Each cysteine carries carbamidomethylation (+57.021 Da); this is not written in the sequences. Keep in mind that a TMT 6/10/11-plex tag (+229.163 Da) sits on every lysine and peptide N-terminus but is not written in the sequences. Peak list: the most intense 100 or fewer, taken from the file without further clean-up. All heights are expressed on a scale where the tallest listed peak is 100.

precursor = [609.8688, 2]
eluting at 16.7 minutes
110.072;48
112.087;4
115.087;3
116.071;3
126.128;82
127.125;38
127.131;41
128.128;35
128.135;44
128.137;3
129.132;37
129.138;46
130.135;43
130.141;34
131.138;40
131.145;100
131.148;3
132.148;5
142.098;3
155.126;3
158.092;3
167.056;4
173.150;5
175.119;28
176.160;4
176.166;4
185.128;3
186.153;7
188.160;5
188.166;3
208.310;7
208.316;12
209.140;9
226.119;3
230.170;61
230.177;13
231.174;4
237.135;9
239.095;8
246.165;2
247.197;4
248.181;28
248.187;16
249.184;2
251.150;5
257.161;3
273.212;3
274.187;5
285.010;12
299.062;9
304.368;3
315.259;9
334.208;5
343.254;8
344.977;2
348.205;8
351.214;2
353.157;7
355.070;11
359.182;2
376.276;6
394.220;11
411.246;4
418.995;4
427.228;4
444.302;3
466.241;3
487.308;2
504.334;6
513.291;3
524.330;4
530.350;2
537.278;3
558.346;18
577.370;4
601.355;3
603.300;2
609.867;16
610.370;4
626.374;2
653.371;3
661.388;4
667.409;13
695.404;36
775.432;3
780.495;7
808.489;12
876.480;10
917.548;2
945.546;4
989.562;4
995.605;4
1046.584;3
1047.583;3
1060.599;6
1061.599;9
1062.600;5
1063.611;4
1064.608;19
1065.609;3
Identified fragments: 175.119 y1 +R, 274.187 y2 +V, 411.246 y3 +H, 524.330 y4 +I, 661.388 y5 +H, 775.432 y6 +N, 876.480 y7 +T, 343.254 b1 +I, 444.302 b2 +T, 558.346 b3 +N, 695.404 b4 +H, 348.205 b4 2+, 808.489 b5 +I, 945.546 b6 +H, 158.092 y1-NH3, 257.161 y2-NH3, 394.220 y3-NH3, 315.259 a1, 530.350 a3, 667.409 a4, 780.495 a5, 917.548 a6, 601.355 precursor-NH3 2+, 609.867 precursor 2+, 353.157 TNH internal, 466.241 TNHI internal, 110.072 imm. H, 112.087 imm. R-NH3, 230.170 intact tag, 126.128 reporter, 127.125 reporter, 127.131 reporter, 128.128 reporter, 128.135 reporter, 128.137 reporter, 129.132 reporter, 129.138 reporter, 130.135 reporter, 130.141 reporter, 131.138 reporter, 131.145 reporter, 131.148 reporter, 132.148 reporter iso1, 231.174 intact tag iso1, 610.370 precursor 2+ iso1
Potential peptides:
#1 ITNHIHVR: 0.99
Modified residues: only the fixed ones
Elemental formula: C51[13C]4H92N17[15N]O13
Theoretical neutral mass: 1217.7196 Da
Precursor error: +2.8 ppm
Bonds covered: 7 of 7
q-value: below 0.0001
Taxon: Homo sapiens
Observed mass: 1217.723 Da

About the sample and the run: organism=Homo sapiens. Experimental condition: run type: fraction series; material: cells; fraction: 6. The protein sample was treated with trypsin for digestion. Data were collected with HCD fragmentation on Q Exactive HF.